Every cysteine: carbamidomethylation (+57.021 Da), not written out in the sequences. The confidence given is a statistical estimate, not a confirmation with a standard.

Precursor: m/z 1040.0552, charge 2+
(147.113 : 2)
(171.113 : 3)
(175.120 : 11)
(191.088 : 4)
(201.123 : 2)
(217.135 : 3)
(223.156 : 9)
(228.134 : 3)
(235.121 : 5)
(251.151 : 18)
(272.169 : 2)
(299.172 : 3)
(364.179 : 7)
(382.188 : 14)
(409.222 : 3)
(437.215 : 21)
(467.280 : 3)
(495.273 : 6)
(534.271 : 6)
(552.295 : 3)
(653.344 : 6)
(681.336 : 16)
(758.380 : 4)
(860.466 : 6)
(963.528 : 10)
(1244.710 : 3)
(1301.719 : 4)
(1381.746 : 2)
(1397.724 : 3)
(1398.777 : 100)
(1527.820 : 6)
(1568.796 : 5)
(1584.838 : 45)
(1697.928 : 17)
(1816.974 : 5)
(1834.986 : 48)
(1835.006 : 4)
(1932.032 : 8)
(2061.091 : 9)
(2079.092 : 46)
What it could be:
1. FPHLGEPGPAIGYLQEVVR (confidence 99%)
Chemical formula: C97H147N25O26
Monoisotopic mass: 2078.0949 Da
Mass error: +0.5 ppm
Cleavages seen: 10 of 18
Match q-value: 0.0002
Protein: Cocaine esterase (cocE2, A0ABY3YVW6)
Location: 274-292
Measured neutral mass: 2078.096 Da
Residues the ladder does not order: P9-I11, G12-V18
Matched peaks:
(147.113 : 2) ?
(171.113 : 3) int(LG)
(175.120 : 11) y(1)
(191.088 : 4) ?
(201.123 : 2) ?
(217.135 : 3) a(2)
(223.156 : 9) int(HL-CO)
(228.134 : 3) ?
(235.121 : 5) int(PH)
(251.151 : 18) int(HL)
(272.169 : 2) ?
(299.172 : 3) ?
(364.179 : 7) b(3)-H2O
(382.188 : 14) b(3)
(409.222 : 3) ?
(437.215 : 21) int(HLGE)
(467.280 : 3) a(4)
(495.273 : 6) b(4)
(534.271 : 6) int(PHLGE)
(552.295 : 3) b(5)
(653.344 : 6) a(6)
(681.336 : 16) b(6)
(758.380 : 4) ?
(860.466 : 6) ?
(963.528 : 10) y(8)
(1244.710 : 3) y(11)
(1301.719 : 4) y(12)
(1381.746 : 2) y(13)-NH3
(1397.724 : 3) ?
(1398.777 : 100) y(13)
(1527.820 : 6) y(14)
(1568.796 : 5) ?
(1584.838 : 45) y(15)
(1697.928 : 17) y(16)
(1816.974 : 5) y(17)-H2O
(1834.986 : 48) y(17)
(1835.006 : 4) ?
(1932.032 : 8) y(18)
(2061.091 : 9) ?
(2079.092 : 46) ?

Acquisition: Sample origin: Streptomyces rimosus subsp. rimosus. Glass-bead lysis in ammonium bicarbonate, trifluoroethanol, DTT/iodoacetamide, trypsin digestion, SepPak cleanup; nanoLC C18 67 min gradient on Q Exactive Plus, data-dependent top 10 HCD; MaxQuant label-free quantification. Conditions of this sample: material: cells. Protease: trypsin. Note that fragments of known charge are reported as if singly charged.